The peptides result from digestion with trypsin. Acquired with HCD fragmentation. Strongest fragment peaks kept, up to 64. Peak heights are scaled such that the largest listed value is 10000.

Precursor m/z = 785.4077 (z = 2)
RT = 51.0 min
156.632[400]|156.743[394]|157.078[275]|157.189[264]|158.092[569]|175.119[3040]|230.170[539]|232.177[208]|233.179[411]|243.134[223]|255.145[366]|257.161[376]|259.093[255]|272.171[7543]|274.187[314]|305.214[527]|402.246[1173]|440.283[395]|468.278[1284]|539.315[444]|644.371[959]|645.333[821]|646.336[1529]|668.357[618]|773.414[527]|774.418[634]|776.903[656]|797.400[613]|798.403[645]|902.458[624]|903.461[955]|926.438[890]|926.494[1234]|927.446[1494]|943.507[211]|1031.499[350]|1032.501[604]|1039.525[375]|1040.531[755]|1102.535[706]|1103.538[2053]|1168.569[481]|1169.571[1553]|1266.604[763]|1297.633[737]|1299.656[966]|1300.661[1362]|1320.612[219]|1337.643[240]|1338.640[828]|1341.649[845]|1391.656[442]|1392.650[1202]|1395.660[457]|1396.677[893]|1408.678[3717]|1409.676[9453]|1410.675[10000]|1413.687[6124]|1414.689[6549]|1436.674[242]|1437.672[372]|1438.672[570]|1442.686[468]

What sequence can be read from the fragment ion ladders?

With m/z 785.4077 and charge 2+, the precursor has a neutral mass of 1568.801 Da.

The y-ion series, read from the C-terminus, with a start of 19.018 (water plus a proton):
y1 175.119: +156.101 = R
y2 274.187: +99.068 = V
y3 402.246: +128.059 = Q
y5 644.371: +242.125 = a gap that could be E + L/I
y6 773.414: +129.043 = E
y7 902.458: +129.044 = E
y8 1031.499: +129.041 = E
y9 1102.535: +71.036 = A
Gap between the last y ion and the whole peptide (MH+): 467.27 = Y with the terminal +304.21

b series read N-terminus first; origin at a proton (1.007):
b1 468.278: +467.271 = Y with the terminal +304.21
b2 539.315: +71.037 = A
b3 668.357: +129.042 = E
b4 797.400: +129.043 = E
b5 926.438: +129.038 = E
b6 1039.525: +113.087 = L/I
b7 1168.569: +129.044 = E
Subtracting water and the last b ion from MH+: 383.23 = a gap, not read here

Peptide match [+304.2071]-YAEEELEQVR; calc. mass 1568.801 Da. The masses do not tell L from I, so that choice is not read from the ladders.

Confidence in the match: confident
Annotated peaks:
158.092	y1-NH3
175.119	y1
257.161	y2-NH3
274.187	y2
305.214	cleaved tag
402.246	y3
440.283	a1
468.278	b1
539.315	b2
644.371	y5
668.357	b3
773.414	y6
797.400	b4
902.458	y7
926.438	b5
1031.499	y8
1039.525	b6
1102.535	y9
1168.569	b7